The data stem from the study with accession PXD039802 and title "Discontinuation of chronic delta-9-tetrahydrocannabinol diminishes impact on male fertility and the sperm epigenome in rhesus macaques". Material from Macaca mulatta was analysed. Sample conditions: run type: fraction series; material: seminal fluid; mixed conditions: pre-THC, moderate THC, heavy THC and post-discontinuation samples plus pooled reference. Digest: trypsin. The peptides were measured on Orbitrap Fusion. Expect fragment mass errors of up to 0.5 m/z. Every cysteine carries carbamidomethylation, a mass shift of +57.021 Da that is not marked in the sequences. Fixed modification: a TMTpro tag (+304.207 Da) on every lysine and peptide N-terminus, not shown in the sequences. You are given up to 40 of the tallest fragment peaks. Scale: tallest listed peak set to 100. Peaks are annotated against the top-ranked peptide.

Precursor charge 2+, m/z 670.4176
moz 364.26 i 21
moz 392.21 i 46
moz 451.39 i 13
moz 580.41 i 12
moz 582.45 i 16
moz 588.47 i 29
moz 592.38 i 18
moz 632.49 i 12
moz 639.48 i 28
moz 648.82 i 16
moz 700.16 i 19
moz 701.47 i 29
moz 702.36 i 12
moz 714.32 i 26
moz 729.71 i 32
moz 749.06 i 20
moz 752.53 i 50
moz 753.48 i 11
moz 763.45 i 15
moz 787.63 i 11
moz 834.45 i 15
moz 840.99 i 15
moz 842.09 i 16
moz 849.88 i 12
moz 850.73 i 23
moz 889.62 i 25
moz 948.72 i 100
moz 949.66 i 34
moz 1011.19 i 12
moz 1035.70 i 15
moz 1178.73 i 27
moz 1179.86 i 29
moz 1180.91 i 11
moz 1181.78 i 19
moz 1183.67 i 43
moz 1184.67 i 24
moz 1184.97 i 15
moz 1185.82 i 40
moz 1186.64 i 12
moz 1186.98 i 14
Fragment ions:
451.39	y1
582.45	y2
639.48	y3
752.53	y4
948.72	y6
392.21	b1
588.47	b3
701.47	b4
889.62	b6
364.26	a1
702.36	b4 isotope
753.48	y4 isotope
949.66	y6 isotope
Suggested sequence: SPVLGMK 0.98
Mods: only the fixed ones
Molecular formula: C48[13C]14H108N10[15N]4O15S
Calculated mass: 1338.8190 Da
Precursor mass error: +1.2 ppm
Intensity explained: 44%
Backbone bonds with an ion: 5 of 6
Cleavage: one end was not made by the enzyme
Order not shown by the fragments: P2-V3